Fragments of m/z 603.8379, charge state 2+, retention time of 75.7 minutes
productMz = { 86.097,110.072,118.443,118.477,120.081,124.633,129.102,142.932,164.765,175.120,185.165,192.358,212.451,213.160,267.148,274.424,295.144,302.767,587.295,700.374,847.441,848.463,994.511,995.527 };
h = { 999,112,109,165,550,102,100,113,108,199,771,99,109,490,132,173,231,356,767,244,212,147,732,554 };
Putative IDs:
  VIFFLPWQ[+0.9840]R (confidence 95%)
Elemental formula: C62H87N13O12
Error: +1.3 ppm
Bonds covered: 5 of 8
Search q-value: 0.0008
Protein: Glycerol-3-phosphate dehydrogenase (Gpo1, Q7K569)
Residues: 333-341
Measured neutral mass: 1205.661 Da
Assignments:
86.097,imm L/I
185.165,a2
587.295,y4
994.511,y7
120.081,imm F
213.160,b2
700.374,y5
295.144,internal-FF
847.441,y6
175.120,y1
267.148,internal-FF-CO

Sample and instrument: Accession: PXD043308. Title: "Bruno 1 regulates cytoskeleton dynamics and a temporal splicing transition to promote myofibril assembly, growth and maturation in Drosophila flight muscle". Taxonomy: Drosophila melanogaster. Enzyme: trypsin. MS/MS on Q Exactive HF, fragmentation by HCD.